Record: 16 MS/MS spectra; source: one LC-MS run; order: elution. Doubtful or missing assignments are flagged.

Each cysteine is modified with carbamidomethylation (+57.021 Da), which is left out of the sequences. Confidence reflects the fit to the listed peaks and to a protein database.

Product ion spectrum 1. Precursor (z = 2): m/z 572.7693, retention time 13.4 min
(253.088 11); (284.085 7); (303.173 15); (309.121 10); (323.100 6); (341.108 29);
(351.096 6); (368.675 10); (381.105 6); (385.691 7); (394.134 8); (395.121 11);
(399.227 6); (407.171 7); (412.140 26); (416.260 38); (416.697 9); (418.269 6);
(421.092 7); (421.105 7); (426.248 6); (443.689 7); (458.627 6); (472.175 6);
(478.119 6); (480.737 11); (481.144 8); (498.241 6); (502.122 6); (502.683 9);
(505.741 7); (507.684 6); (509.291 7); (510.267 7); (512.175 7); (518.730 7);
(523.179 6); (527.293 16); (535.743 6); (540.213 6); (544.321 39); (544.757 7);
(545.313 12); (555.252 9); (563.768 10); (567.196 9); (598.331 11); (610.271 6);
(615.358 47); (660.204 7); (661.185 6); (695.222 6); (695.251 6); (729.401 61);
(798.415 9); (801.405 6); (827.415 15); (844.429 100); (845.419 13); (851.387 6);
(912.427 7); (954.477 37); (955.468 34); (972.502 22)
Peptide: none found

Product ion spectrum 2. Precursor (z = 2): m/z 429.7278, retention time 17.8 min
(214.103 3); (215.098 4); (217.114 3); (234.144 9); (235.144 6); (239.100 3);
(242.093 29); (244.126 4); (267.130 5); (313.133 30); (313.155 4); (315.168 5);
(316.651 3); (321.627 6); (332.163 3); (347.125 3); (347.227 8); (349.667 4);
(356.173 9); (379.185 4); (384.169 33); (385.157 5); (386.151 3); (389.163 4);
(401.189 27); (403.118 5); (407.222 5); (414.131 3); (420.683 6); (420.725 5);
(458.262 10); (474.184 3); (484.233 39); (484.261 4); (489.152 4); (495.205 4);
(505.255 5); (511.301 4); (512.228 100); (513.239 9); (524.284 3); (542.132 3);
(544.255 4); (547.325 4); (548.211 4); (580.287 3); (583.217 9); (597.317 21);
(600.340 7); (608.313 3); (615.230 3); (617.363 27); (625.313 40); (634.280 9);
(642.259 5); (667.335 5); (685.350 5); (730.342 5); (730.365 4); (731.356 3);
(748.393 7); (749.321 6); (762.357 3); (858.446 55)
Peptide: no reliable match

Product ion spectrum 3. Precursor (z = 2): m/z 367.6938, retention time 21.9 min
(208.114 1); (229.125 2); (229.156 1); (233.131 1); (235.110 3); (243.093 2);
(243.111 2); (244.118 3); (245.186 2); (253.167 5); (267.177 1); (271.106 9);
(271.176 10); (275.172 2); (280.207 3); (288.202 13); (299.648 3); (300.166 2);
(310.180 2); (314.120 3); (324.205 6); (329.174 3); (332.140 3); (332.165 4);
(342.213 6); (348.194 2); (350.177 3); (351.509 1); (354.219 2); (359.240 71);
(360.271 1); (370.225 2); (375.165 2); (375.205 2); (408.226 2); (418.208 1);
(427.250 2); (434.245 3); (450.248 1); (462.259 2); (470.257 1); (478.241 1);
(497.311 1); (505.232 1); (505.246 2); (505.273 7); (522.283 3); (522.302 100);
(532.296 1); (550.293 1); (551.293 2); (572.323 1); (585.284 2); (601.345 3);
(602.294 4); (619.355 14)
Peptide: not identified

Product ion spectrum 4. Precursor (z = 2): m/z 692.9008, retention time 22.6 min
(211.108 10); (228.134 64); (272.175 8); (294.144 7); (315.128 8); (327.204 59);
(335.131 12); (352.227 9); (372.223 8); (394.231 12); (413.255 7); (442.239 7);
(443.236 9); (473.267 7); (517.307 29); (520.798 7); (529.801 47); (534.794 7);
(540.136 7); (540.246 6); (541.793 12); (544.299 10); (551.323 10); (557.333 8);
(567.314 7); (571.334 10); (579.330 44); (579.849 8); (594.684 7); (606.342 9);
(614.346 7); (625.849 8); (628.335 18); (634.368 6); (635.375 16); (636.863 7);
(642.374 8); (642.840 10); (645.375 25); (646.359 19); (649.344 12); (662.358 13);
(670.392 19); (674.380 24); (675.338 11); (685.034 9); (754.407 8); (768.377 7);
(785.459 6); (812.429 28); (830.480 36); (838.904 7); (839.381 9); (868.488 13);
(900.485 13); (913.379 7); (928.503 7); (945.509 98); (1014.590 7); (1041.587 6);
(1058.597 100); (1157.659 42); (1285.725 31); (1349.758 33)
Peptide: unidentified

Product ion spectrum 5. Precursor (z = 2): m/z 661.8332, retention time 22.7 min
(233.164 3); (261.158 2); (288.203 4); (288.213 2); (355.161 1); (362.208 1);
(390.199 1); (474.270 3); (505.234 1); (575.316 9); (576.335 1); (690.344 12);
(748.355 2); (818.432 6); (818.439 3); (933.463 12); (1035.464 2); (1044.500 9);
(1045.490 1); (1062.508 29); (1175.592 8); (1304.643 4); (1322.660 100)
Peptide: none found

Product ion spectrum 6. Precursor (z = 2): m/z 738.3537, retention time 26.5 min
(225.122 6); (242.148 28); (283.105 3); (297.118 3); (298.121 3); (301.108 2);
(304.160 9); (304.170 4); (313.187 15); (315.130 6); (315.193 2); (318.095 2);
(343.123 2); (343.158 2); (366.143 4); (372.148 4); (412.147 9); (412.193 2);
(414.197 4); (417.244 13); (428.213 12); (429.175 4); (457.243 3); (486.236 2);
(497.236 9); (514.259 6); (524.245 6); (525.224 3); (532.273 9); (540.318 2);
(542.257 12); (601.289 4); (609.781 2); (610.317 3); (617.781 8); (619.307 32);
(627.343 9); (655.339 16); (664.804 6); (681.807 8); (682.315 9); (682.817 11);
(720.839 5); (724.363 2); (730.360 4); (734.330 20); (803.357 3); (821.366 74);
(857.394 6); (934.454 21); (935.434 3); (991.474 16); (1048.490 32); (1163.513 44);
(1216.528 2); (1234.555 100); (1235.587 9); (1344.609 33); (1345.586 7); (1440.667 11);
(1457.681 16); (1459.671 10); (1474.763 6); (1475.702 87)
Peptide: LQNTPPDMAGFER
Conf.: doubtful, 30%
Runners-up: anything else [leaning, 70%]
Ions assigned:
- 225.122: b2-NH3+
- 242.148: b2+
- 304.160: y2+
- 457.243: b4+
- 617.781: y11++
- 681.807: y12++
- 682.315: y12++ iso1
- 682.817: y12++ iso2
- 1216.528: y11-H2O+
- 1234.555: y11+
- 1344.609: y12-H2O+
- 1345.586: y12-NH3+
- 1475.702: p+

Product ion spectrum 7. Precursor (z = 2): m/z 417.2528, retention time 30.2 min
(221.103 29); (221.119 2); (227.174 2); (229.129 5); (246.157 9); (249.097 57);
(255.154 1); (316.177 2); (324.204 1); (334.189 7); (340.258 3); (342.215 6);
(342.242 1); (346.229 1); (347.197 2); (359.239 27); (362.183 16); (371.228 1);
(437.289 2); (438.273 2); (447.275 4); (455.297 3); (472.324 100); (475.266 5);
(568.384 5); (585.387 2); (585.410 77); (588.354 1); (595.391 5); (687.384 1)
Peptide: none found

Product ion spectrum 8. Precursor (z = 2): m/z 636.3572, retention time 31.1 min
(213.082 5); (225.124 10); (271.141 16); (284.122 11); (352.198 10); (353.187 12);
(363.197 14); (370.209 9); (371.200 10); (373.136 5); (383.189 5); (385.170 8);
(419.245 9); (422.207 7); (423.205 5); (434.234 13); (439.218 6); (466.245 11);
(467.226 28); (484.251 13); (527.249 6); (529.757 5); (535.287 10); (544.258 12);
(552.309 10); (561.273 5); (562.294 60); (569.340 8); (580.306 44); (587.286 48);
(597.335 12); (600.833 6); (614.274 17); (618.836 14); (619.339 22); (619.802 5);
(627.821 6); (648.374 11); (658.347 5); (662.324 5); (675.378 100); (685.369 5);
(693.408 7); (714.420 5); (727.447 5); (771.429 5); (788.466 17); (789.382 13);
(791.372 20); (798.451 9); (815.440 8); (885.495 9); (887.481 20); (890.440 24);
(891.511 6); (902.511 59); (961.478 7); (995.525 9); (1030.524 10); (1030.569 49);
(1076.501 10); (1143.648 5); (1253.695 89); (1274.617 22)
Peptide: unknown

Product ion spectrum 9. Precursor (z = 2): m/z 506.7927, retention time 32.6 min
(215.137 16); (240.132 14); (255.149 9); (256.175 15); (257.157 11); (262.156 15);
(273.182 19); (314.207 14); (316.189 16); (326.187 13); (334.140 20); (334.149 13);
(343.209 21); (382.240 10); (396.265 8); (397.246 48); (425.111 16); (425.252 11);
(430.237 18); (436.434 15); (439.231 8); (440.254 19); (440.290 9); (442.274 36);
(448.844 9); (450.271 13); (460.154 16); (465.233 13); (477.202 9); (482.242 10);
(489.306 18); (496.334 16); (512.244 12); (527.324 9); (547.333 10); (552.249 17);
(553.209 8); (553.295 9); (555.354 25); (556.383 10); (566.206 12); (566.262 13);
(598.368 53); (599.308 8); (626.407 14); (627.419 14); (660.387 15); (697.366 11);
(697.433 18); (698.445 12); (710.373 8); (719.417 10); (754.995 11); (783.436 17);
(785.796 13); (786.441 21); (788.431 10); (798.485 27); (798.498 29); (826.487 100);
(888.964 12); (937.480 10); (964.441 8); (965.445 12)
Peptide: SVAEALPLGR
Conf.: leaning, 80%
Runners-up: anything else [doubtful, 20%]
Ions assigned:
- 240.132: b3-H2O+
- 425.252: y4-NH3+
- 442.274: y4+
- 553.295: b6-H2O+
- 555.354: y5+
- 626.407: y6+
- 826.487: y8+

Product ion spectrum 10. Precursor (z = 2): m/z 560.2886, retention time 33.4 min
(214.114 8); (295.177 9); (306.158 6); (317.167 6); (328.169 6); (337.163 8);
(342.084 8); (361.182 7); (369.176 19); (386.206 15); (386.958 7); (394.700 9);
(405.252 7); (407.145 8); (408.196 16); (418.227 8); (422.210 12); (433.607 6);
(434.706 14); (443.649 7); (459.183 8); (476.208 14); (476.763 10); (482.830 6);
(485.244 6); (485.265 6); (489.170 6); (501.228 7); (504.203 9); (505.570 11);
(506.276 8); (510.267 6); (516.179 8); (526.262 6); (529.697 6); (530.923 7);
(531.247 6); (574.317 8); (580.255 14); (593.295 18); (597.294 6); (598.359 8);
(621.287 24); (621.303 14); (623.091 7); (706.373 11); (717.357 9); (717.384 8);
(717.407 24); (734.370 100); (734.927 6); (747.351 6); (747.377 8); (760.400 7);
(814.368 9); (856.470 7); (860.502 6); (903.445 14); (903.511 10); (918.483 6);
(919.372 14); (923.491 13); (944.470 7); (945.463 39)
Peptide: no reliable match

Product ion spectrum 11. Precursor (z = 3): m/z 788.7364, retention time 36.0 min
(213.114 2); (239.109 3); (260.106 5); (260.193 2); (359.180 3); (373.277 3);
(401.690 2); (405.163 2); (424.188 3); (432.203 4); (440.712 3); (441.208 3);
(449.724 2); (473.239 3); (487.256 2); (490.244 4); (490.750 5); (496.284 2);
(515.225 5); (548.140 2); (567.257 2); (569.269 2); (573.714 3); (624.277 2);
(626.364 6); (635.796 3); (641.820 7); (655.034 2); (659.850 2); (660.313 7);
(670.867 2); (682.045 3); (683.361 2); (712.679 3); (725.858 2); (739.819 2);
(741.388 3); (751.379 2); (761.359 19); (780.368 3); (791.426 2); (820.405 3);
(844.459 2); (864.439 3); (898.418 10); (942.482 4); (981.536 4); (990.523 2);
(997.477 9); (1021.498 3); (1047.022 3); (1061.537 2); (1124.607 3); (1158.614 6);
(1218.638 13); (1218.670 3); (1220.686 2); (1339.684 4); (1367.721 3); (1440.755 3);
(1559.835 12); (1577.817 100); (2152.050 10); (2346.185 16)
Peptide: IVGILREDGEGLDVHTIDCPR
Conf.: fairly confident, 90%
Ions assigned:
- 432.203: y3+
- 440.712: y7-H2O++
- 490.244: y8-H2O++
- 490.750: y8-H2O++ iso1
- 641.820: y11++
- 660.313: y5+
- 761.359: y6+
- 898.418: y7+
- 1047.022: b19++
- 1367.721: b13+
- 2152.050: y19+

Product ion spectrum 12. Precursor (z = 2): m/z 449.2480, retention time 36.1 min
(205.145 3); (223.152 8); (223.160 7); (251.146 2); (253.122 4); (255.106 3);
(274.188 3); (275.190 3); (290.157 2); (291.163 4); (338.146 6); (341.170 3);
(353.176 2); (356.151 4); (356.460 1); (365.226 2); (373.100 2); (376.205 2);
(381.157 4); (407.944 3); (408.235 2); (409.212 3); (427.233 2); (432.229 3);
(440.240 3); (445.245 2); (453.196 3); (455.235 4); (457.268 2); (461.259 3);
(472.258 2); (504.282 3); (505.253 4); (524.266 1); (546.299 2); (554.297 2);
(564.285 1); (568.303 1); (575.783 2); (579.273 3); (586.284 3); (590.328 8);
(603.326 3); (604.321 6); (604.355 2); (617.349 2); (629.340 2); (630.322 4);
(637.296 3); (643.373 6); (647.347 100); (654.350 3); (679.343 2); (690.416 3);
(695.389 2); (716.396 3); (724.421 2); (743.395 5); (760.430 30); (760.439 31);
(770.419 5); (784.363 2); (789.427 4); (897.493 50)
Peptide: none found

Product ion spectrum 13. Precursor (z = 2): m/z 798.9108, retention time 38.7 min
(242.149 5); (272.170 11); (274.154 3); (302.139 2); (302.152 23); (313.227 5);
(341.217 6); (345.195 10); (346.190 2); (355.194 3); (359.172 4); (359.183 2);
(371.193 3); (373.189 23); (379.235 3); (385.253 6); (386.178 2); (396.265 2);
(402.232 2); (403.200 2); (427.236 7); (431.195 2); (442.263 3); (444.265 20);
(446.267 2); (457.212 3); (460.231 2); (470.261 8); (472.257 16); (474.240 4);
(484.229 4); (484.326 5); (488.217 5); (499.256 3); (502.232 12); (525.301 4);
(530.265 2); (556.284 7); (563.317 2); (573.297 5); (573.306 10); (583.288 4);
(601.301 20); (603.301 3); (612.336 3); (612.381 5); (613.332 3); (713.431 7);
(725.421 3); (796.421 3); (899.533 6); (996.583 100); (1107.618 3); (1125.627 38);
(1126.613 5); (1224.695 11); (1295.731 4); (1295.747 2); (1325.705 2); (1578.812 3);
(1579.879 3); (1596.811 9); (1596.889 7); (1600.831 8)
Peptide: not identified
Part of the spectrum fits: MGLAVEPVSTQVIPR/2 at m/z 798.94, with y2+ 272.170, b3+ 302.152, b4+ 373.189, y3+ 385.253, b5+ 472.257, y4+ 484.326, b6+ 601.301, y5+ 612.381, y6+ 713.431, y8+ 899.533, y9+ 996.583, y10+ 1125.627, y11+ 1224.695, y12+ 1295.731, b13+ 1325.705

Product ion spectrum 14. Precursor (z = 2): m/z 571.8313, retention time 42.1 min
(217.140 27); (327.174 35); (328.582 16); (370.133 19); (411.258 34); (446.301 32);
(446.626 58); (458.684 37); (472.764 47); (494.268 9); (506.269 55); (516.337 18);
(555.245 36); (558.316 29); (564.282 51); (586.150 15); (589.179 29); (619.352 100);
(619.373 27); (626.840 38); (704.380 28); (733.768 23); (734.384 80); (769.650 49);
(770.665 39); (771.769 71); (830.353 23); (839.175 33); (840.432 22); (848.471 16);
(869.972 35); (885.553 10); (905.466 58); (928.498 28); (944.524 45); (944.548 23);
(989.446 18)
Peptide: VVPLDLFPSR
Conf.: fairly confident, 85%
Runners-up: anything else [doubtful, 15%]
Ions assigned:
- 472.764: y8++
- 506.269: y4+
- 619.352: y5+
- 619.373: b6-H2O+
- 734.384: y6+
- 944.524: y8+

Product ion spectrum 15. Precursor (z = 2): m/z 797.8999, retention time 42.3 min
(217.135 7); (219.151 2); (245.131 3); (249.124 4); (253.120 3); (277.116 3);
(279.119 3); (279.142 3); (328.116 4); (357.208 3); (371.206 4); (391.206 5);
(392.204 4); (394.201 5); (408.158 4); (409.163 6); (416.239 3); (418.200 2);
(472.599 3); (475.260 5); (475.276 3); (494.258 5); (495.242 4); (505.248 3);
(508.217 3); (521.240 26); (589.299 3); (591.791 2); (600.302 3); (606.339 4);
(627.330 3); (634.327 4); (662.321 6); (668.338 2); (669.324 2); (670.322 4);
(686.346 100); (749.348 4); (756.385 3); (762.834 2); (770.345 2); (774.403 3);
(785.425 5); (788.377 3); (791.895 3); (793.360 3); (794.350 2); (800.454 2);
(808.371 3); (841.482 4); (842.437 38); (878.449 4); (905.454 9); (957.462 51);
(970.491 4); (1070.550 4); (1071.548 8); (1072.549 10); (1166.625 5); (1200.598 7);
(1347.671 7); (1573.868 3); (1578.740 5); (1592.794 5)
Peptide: none found

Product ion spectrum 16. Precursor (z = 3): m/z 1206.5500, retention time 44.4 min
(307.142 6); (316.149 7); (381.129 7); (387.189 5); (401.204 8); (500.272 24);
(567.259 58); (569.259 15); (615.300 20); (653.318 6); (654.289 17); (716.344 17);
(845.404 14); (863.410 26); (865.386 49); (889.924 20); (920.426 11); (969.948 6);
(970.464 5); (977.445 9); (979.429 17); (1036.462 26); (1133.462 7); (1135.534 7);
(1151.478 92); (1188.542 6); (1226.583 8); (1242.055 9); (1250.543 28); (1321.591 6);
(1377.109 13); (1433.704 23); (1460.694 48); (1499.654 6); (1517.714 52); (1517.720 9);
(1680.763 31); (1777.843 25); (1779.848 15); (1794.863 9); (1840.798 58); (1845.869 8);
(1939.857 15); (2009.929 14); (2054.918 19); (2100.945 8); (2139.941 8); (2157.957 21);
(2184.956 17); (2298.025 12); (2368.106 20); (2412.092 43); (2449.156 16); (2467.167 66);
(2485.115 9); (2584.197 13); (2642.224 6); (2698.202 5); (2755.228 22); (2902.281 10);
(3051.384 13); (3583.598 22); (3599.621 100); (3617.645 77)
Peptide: unassigned
Part of the spectrum fits: VTDAIDTFGGGTANLMNVCYGPLVNGNPNSPYCK/3 at m/z 1206.22, with y2+ 307.142, b3+ 316.149, b4+ 387.189, b5+ 500.272, y4+ 567.259, b6+ 615.300, y5+ 654.289, b7+ 716.344, b8+ 863.410, y7+ 865.386, y8+ 979.429, b12+ 1135.534, b18+ 1777.843, b20+ 2100.945, b21+ 2157.957, b23+ 2368.106, b24+ 2467.167

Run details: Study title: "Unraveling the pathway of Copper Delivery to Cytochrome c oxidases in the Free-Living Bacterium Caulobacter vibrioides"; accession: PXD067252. Biological source: Caulobacter vibrioides NA1000. Proteolysis was carried out with trypsin. The peptides were measured on timsTOF Pro.